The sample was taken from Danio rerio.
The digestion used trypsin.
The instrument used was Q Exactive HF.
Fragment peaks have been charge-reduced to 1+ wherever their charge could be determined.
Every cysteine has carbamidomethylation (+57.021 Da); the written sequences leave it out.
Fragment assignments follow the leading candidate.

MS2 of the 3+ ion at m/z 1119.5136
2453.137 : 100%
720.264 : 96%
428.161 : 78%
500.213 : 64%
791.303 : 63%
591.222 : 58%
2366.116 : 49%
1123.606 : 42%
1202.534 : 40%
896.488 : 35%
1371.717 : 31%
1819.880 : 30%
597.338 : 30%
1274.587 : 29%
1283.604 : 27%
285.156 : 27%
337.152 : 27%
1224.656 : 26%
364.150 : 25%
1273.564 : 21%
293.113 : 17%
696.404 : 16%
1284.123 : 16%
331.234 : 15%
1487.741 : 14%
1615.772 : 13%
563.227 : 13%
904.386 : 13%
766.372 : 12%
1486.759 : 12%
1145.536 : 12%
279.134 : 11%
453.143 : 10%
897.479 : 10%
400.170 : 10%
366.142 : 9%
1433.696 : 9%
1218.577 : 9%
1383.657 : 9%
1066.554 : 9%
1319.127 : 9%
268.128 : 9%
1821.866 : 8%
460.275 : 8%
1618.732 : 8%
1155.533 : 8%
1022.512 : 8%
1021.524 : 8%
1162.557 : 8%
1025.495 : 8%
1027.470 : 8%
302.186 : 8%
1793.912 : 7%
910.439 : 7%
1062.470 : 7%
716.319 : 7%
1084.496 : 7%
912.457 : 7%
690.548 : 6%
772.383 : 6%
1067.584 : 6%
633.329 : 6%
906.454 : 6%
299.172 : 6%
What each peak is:
y3 +LAK	331.23
y4 +E	460.28
y5 +H	597.34
y5^2	299.17
y6 +V	696.40
y8 +AE	896.49
y11 +GGI	1123.61
y12 +T	1224.66
y13 +F	1371.72
y14 +D	1486.76
y15 +E	1615.77
y17 +GF	1819.88
y17^2	910.44
y19^2 +TE	1025.50
y23	2366.12
y24 +S	2453.14
y25^2 +L	1283.60
y26^2 +A	1319.13
y27^2 +E	1383.66
b3 +LN[Ammonia-loss]G	268.13
b4 +C	428.16
b5 +Y	591.22
b6 +E	720.26
b7 +A	791.30
b8 +L	904.39
y24-17^2	1218.58
a5	563.23
YE internal	293.11
YEA internal	364.15
CYE internal	453.14
Sequence: LN[Ammonia-loss]GCYEALSGGTTTEGFEDFTGGIAEVHELAK
How sure: 0.70
Close rivals: none found
Measured neutral mass: 3355.519 Da